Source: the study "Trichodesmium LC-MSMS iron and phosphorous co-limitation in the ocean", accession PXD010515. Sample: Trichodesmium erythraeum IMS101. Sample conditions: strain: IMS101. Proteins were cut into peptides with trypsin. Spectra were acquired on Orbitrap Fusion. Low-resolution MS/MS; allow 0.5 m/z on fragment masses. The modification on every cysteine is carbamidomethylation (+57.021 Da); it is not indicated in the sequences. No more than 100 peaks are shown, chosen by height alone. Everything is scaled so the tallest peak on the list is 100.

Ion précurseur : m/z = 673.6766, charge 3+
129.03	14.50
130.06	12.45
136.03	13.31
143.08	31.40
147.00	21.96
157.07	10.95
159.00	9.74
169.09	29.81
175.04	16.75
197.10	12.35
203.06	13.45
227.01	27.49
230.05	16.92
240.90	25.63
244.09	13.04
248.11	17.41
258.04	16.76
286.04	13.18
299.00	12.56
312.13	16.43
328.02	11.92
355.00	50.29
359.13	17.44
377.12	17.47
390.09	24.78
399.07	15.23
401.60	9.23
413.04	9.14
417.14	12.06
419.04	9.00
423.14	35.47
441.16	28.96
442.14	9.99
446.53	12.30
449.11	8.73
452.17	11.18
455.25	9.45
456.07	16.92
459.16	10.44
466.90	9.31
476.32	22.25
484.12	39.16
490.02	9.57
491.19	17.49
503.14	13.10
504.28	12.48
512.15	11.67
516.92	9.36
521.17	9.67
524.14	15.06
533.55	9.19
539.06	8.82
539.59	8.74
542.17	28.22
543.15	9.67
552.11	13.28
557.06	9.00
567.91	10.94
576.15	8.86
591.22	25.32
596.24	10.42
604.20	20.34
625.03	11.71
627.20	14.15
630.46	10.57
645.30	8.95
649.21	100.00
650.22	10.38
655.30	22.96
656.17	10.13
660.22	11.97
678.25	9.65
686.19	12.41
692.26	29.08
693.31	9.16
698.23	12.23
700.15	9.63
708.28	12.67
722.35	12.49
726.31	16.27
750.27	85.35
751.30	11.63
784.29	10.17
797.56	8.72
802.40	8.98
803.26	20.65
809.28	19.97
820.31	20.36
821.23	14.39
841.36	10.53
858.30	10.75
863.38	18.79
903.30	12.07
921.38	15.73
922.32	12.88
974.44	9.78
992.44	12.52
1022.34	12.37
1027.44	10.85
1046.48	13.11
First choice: GIPVDETLATTTQTDVETK
Probability: 99%
PTMs: none | Mass error: +1.2 ppm | Share of listed intensity explained: 17% | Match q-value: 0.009 | Protein match: Tetratricopeptide TPR_2 (Tery_3314, Q10ZA6) | Position in protein: 466-484 | Species: Trichodesmium erythraeum | Neutral mass: 2018.008 Da
Identified fragments: 147.00 (y1) | 248.11 (y2) | 377.12 (y3) | 591.22 (y5) | 692.26 (y6) | 820.31 (y7) | 921.38 (y8) | 1022.34 (y9) | 129.03 (y1-H2O) | 230.05 (y2-H2O) | 359.13 (y3-H2O) | 459.16 (y4-NH3) | 803.26 (y7-NH3) | 143.08 (a2) | 693.31 (y6 isotope)